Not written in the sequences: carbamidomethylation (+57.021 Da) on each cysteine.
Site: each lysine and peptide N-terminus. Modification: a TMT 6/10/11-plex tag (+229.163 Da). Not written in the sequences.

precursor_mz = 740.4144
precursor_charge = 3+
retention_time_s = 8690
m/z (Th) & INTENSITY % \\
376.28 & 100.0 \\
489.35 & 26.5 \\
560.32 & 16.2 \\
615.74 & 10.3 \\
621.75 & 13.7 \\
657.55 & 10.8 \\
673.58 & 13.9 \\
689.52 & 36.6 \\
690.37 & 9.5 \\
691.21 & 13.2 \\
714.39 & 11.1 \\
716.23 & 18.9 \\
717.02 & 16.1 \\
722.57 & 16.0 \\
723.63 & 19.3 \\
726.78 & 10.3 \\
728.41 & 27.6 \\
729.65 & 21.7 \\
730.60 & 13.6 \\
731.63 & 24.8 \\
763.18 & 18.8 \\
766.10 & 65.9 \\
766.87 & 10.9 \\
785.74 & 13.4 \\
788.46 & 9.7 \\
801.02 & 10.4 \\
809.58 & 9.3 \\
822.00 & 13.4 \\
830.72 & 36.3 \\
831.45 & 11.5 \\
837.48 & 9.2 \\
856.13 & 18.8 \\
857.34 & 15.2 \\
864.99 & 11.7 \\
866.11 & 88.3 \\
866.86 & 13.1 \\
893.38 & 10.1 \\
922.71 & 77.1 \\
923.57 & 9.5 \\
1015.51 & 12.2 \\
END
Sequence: NSLLNMICQQVEAIK (99%)
Modified residues: only the fixed ones
Formula: C90[13C]8H169N23[15N]2O28S2
Error: -0.3 ppm
Backbone bonds with an ion: 7 of 14
Fragment matches:
- 376.28: y(1)
- 866.11: b(13)^2+
- 922.71: b(14)^2+
- 766.10: b(11)^2+
- 689.52: y(4)
- 830.72: b(12)^2+
- 489.35: y(2)
- 560.32: y(3)
- 1015.51: b(7)
- 657.55: b(4)
- 788.46: y(5)
- 690.37: y(4) 13C

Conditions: Sample origin: Homo sapiens. Enzymatic digestion was performed using trypsin. Spectra from Orbitrap Fusion, fragmentation method CID. MS2 resolution: low (0.5 m/z tolerance).